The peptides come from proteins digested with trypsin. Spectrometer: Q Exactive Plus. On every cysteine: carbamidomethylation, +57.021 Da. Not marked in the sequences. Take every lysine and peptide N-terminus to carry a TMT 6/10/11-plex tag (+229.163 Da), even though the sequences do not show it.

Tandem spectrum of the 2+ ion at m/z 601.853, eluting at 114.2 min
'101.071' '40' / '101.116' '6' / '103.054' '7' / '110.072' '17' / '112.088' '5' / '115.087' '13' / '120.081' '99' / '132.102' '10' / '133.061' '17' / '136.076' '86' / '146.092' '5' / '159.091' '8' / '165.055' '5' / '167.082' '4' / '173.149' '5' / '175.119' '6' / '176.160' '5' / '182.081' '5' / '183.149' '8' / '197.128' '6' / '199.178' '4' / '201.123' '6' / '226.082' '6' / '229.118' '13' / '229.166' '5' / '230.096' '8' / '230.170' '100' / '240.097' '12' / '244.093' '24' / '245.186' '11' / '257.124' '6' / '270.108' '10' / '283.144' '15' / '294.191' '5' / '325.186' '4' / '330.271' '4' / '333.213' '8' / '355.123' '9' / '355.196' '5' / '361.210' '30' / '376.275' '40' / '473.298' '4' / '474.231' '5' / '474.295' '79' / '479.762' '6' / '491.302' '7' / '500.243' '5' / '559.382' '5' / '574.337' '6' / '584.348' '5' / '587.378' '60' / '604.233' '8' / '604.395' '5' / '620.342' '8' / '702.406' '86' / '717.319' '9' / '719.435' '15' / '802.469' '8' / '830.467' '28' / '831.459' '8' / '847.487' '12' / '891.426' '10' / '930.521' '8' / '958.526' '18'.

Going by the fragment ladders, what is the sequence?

Precursor record: m/z 601.853 | charge 2+ | neutral mass 1201.691 Da.

b ladder from the N-terminus, baseline proton = 1.007:
b1 361.210: +360.203 = M with the terminal +229.16
b2 474.295: +113.085 = L/I
b3 587.378: +113.083 = L/I
b4 702.406: +115.028 = D
b5 830.467: +128.061 = Q
b6 958.526: +128.059 = Q
From the last b ion to the whole peptide (MH+, less water): 226.16 = a mass that would fit L/I + L/I

Reading, N- to C-terminus: MLLDQQ<gap 226.16> (unresolved stretches are given as masses). Leu and Ile weigh the same, so both are written L.

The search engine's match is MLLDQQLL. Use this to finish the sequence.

- LL: calculated 226.168, observed 226.16
Total: 1201.694 Da calculated, 1201.691 Da from the precursor.

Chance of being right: 99%
Peak identities: {"230.170": "tag ion", "702.406": "b(4)", "474.295": "b(2)", "587.378": "b(3)", "101.071": "imm(Q)", "361.210": "b(1)", "830.467": "b(5)", "958.526": "b(6)", "245.186": "y(2)", "132.102": "y(1)", "802.469": "a(5)", "930.521": "a(6)", "333.213": "a(1)", "559.382": "a(3)"}